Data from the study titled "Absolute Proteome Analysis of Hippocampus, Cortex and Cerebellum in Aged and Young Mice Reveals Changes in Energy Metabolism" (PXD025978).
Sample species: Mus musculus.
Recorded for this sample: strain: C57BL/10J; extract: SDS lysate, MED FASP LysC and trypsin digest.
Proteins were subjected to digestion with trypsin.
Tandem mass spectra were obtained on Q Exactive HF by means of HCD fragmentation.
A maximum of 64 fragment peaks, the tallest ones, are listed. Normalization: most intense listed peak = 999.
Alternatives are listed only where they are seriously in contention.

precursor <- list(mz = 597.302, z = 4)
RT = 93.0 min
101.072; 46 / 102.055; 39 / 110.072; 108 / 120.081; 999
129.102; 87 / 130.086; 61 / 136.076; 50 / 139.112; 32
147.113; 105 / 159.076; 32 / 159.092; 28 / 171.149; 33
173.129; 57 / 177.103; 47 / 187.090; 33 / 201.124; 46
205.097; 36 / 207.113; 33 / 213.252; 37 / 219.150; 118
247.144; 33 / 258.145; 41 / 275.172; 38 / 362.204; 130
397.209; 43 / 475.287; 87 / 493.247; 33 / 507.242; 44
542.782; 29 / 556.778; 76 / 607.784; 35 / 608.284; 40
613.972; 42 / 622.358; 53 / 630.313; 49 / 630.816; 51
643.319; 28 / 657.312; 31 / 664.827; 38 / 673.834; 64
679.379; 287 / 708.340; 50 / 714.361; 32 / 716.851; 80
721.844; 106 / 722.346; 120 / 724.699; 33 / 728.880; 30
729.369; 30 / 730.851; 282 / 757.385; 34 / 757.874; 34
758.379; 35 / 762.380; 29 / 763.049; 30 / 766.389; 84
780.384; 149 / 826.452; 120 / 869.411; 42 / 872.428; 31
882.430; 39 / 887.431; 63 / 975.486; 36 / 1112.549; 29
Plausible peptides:
1. VFSEIRNEHFSNVFGFLSQK selected as M+1 [highly likely, 90%]
Backbone bonds with an ion: 13 of 19 | Organism: Mus musculus | Measured neutral mass: 2385.179 Da (M+1 peak)
Peak annotations: 101.072: imm(Q); 102.055: imm(E); 110.072: imm(H); 120.081: imm(F); 129.102: y1-H2O; 130.086: y1-NH3; 147.113: y1; 173.129: LS-CO internal; 177.103: FG-CO internal; 201.124: LS internal; 205.097: FG internal; 219.150: a2; 247.144: b2; 258.145: y2-NH3; 275.172: y2; 362.204: y3; 475.287: y4; 556.778: b9^2; 622.358: y5; 630.313: b10^2; 630.816: b10^2 iso1; 664.827: b11-H2O^2; 673.834: b11^2; 679.379: y6; 721.844: b12-H2O^2; 722.346: b12-H2O^2 iso1; 730.851: b12^2; 780.384: b13^2; 826.452: y7; 882.430: b15^2; 975.486: b8; 1112.549: b9